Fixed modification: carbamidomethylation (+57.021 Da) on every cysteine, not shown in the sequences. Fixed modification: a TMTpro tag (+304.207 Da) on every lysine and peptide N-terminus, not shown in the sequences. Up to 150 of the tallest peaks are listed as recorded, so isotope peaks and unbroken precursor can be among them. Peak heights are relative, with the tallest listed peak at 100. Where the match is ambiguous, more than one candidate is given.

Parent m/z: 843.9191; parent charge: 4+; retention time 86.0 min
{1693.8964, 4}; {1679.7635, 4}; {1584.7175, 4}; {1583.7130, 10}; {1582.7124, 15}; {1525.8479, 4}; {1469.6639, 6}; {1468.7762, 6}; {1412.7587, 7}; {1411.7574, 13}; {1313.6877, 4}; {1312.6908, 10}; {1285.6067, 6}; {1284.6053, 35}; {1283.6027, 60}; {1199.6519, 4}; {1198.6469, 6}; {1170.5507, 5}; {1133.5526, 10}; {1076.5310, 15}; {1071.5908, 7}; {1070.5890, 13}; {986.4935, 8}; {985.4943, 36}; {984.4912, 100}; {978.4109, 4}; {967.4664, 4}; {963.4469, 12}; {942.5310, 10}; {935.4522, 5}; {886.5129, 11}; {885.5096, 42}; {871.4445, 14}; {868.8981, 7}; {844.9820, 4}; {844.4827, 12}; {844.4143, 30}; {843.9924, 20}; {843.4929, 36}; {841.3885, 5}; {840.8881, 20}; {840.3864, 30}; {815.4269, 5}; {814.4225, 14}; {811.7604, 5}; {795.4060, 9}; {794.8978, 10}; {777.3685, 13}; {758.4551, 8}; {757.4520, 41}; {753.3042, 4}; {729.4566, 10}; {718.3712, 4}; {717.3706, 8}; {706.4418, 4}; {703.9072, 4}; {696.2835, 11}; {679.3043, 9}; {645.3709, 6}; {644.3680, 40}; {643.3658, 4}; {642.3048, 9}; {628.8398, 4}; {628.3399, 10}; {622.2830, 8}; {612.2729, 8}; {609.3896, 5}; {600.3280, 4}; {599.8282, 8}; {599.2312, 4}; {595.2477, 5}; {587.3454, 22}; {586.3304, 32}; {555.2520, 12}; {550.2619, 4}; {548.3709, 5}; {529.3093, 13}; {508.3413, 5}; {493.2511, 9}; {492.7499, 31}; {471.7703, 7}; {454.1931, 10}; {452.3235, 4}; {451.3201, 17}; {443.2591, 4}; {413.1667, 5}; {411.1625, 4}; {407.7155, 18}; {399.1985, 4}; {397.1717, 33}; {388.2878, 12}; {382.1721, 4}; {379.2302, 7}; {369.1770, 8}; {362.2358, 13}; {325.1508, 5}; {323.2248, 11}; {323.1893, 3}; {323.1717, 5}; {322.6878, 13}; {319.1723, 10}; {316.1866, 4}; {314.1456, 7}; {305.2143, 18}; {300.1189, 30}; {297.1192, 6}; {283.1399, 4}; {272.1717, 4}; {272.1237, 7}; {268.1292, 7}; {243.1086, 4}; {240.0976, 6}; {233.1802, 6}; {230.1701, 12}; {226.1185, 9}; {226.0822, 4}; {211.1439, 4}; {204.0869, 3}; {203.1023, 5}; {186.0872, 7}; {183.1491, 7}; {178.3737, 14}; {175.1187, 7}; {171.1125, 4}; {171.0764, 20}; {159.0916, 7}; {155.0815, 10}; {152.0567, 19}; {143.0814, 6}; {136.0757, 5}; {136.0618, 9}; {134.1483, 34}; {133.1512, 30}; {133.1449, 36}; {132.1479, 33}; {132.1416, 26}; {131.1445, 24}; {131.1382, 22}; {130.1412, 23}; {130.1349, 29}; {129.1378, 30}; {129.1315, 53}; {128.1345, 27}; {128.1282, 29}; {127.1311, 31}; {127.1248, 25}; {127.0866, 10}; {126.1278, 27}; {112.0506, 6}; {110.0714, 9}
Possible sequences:
  GPQGLQGQQGGVGPAGPP(ox)GEP(ox)GEP(ox)GPMGPIGSR | 90%
PTMs: oxidation on P18, oxidation on P21 and oxidation on P24
Elemental formula: C136[13C]7H227N41[15N]2O49S
Precursor error: -0.5 ppm
Share of listed intensity explained: 74%
Source protein: Collagen alpha-2(V) chain (Col5a2, Q3U962)
Position in protein: 220-252
Species: Mus musculus
Labelled peaks:
126.1278  reporter
127.0866  int(GP-CO)
127.1248  reporter
127.1311  reporter
128.1282  reporter
128.1345  reporter
129.1315  reporter
129.1378  reporter
130.1349  reporter
130.1412  reporter
131.1382  reporter
131.1445  reporter
132.1416  reporter
132.1479  reporter
133.1449  reporter
133.1512  reporter
134.1483  reporter
143.0814  int(P(ox)G-CO)
155.0815  int(GP)
171.0764  int(P(ox)G)
171.1125  int(GL)
175.1187  y1
183.1491  int(PI-CO)
186.0872  int(QG)
211.1439  int(PI)
226.1185  int(PQ)
243.1086  int(QGG)
268.1292  int(GPP(ox))
283.1399  int(PQG)
300.1189  int(P(ox)GE)
305.2143  intact tag
314.1456  int(QGQ)
319.1723  y3
323.1717  int(PAGP)
325.1508  int(GPP(ox)G)
362.2358  b1
397.1717  int(PP(ox)GE)
399.1985  y8-NH3++
407.7155  y8++
413.1667  int(P(ox)GEP(ox))
492.7499  y10++
493.2511  y10++ iso1
529.3093  y5
586.3304  y6
587.3454  b3
599.2312  int(P(ox)GEP(ox)GE)
642.3048  y13++
644.3680  b4
645.3709  b4 iso1
717.3706  y7
718.3712  y7 iso1
729.4566  a5
757.4520  b5
758.4551  b5 iso1
814.4225  y8
815.4269  y8 iso1
840.3864  y17++
840.8881  y17++ iso1
841.3885  y17++ iso2
868.8981  y18++
871.4445  y9
885.5096  b6
886.5129  b6 iso1
942.5310  b7
967.4664  y10-NH3
984.4912  y10
985.4943  y10 iso1
986.4935  y10 iso2
1070.5890  b8
1071.5908  b8 iso1
1170.5507  y12
1198.6469  b9
1199.6519  b9 iso1
1283.6027  y13
1284.6053  y13 iso1
1285.6067  y13 iso2
1312.6908  b11
1313.6877  b11 iso1
1411.7574  b12
1412.7587  b12 iso1
1468.7762  b13
1469.6639  y15
1582.7124  y16
1583.7130  y16 iso1
1584.7175  y16 iso2
1679.7635  y17
1693.8964  b16

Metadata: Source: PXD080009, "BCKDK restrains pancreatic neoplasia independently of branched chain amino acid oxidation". The sample comes from Mus musculus. Mouse pancreas tissue from a KRAS G12D PanIN model was analysed to study the role of BCKDK and BCKDH complex loss in pancreatic neoplasia. Phosphopeptides were enriched and quantified with TMT 16-plex labelling. Recorded for this sample: material: pancreas tissue; extract: phosphopeptide enrichment (Fe-NTA). Proteolytic enzyme: trypsin. Data were collected with HCD fragmentation on Orbitrap Fusion Lumos.